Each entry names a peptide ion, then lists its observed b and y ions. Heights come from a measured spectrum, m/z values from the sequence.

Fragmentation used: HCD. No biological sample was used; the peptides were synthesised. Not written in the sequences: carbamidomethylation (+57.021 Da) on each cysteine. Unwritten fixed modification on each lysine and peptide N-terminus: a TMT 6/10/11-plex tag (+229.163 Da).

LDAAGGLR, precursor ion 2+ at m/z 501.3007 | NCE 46
175.119; 100 [y(1)]
288.203; 6 [y(2)]
343.254; 18 [b(1)]
345.224; 4 [y(3)]
402.246; 9 [y(4)]
458.281; 79 [b(2)]
473.283; 9 [y(5)]
529.318; 76 [b(3)]
544.320; 87 [y(6)]
600.355; 25 [b(4)]
657.377; 40 [b(5)]
659.347; 17 [y(7)]
714.398; 41 [b(6)]

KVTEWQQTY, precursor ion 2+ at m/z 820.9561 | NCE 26
182.081; 5 [y(1)]
283.129; 5 [y(2)]
411.187; 6 [y(3)]
458.797; 10 [b(4)^2]
539.246; 2 [y(4)]
551.837; 12 [b(5)^2]
587.428; 7 [b(1)]
615.866; 50 [b(6)^2]
679.895; 100 [b(7)^2]
686.497; 5 [b(2)]
730.419; 78 [b(8)^2]
787.544; 4 [b(3)]
916.587; 16 [b(4)]
1102.666; 14 [b(5)]
1230.725; 28 [b(6)]
1358.783; 8 [b(7)]

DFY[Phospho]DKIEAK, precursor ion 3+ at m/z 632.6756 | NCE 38
345.197; 50 [b(1)]
376.276; 50 [y(1)]
447.313; 38 [y(2)]
492.266; 11 [b(2)]
523.852; 100 [y(5)^2]
576.355; 36 [y(3)]
581.366; 9 [y(6)^2]
604.294; 18 [b(5)^2]
660.836; 8 [b(6)^2]
689.440; 16 [y(4)]
702.881; 6 [y(7)^2]
725.357; 21 [b(7)^2]
735.295; 7 [b(3)]
760.876; 11 [b(8)^2]
776.415; 25 [y(8)^2]
850.322; 44 [b(4)]

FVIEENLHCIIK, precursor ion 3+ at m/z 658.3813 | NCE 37
376.276; 49 [y(1)]
377.239; 10 [b(1)]
381.741; 2 [y(4)^2]
450.270; 35 [y(5)^2]
476.307; 20 [b(2)]
489.360; 64 [y(2)]
506.812; 2 [y(6)^2]
563.834; 3 [y(7)^2]
589.391; 25 [b(3)]
602.444; 56 [y(3)]
606.335; 23 [b(8)^2]
628.355; 3 [y(8)^2]
686.350; 19 [b(9)^2]
692.876; 2 [y(9)^2]
718.434; 29 [b(4)]
742.892; 5 [b(10)^2]
749.418; 2 [y(10)^2]
762.474; 100 [y(4)]
798.953; 3 [y(11)^2]
799.434; 4 [b(11)^2]
847.476; 36 [b(5)]
899.533; 25 [y(5)]
961.519; 78 [b(6)]
1012.617; 2 [y(6)]
1074.603; 48 [b(7)]
1211.662; 2 [b(8)]
1384.746; 1 [y(9)]